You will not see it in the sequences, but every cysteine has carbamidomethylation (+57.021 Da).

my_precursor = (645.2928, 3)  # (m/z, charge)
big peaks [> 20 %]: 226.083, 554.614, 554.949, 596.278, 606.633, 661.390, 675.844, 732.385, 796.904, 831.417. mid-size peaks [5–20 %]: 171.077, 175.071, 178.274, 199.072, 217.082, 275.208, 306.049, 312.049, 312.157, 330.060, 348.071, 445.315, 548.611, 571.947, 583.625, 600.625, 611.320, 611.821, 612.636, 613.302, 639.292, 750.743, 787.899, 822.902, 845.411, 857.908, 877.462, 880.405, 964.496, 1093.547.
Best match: SSS(ph)ELEKESSESEAVKK
Confidence: 0.95
Mods: phosphorylation on S3; Chemical formula: C75H129N20O37P; Error: +0.0 ppm; Bond coverage: 11 of 16
Annotated peaks: y6 at 661.39, y13 2+ at 732.39, y14 2+ at 796.90, y15-H3PO4 2+ at 831.42, y12 2+ at 675.84, y8 at 877.46, b2 at 175.07, y11 2+ iso1 at 611.82, parent-H3PO4 3+ at 612.64, y11 2+ at 611.32, y15 2+ at 880.41, y2 at 275.21, y4 at 445.32, y14-H2O 2+ at 787.90, y9 at 964.50, parent-H2O 3+ at 639.29, y10 at 1093.55

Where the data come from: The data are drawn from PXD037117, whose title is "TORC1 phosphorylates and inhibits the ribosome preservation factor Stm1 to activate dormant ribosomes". Organisms in this study: Saccharomyces cerevisiae and Homo sapiens. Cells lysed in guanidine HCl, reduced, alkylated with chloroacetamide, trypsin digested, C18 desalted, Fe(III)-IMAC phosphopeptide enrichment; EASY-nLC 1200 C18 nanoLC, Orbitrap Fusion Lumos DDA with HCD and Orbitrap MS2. Conditions of this sample: extract: phosphopeptides (Fe(III)-IMAC enrichment). MS/MS acquired on Orbitrap Fusion Lumos.